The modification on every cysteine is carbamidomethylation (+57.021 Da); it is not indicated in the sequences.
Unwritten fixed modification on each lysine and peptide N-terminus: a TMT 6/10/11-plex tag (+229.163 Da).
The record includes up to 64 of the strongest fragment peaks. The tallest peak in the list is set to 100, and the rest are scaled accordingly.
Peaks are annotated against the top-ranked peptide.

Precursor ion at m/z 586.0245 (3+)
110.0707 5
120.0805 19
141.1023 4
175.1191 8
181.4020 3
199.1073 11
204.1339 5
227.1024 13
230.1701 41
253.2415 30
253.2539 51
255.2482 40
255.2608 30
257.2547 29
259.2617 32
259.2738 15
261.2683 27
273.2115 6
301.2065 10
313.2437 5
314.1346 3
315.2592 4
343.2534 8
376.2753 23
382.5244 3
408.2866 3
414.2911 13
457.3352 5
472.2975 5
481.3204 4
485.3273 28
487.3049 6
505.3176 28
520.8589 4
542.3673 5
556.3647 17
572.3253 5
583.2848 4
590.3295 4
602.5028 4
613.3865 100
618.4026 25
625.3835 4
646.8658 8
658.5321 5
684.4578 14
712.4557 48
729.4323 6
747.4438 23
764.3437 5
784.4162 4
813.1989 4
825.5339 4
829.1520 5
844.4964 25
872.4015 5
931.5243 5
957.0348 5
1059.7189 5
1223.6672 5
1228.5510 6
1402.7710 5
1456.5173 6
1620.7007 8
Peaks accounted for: 199.1073 int(PE-CO); 227.1024 int(PE); 230.1701 tag ion; 273.2115 a1; 301.2065 b1; 314.1346 int(SPE); 376.2753 y1; 414.2911 b2; 457.3352 a3; 485.3273 b3; 487.3049 y2-H2O; 505.3176 y2; 556.3647 b4; 613.3865 b5; 618.4026 y3; 684.4578 a6; 712.4557 b6; 729.4323 y4-H2O; 747.4438 y4; 825.5339 b7; 844.4964 y5; 931.5243 y6
What it could be:
- ALAAGVISPELEK, 0.99
Modifications: only the fixed ones
Chemical formula: C74[13C]8H140N16[15N]2O23
Calculated monoisotopic mass: 1755.0548 Da
Explained intensity: 51%
Backbone bonds with an ion: 12 of 12
Taxon: Mytilus galloprovincialis
Measured neutral mass: 1755.052 Da
Order not fixed by the main ion series: none

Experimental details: Sample from Mytilus galloprovincialis. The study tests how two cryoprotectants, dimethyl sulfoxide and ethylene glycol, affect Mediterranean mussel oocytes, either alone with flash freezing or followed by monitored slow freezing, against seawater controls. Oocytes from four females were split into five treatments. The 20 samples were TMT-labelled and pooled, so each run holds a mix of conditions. Protein extraction, acetone precipitation, TCEP reduction, iodoacetamide alkylation, trypsin digestion, TMT10plex labelling, multiplexing and pre-fractionation into 8 fractions; LC-ESI-MS/MS on an LTQ Orbitrap Elite. Enzyme: trypsin. Data were collected on LTQ Orbitrap Elite.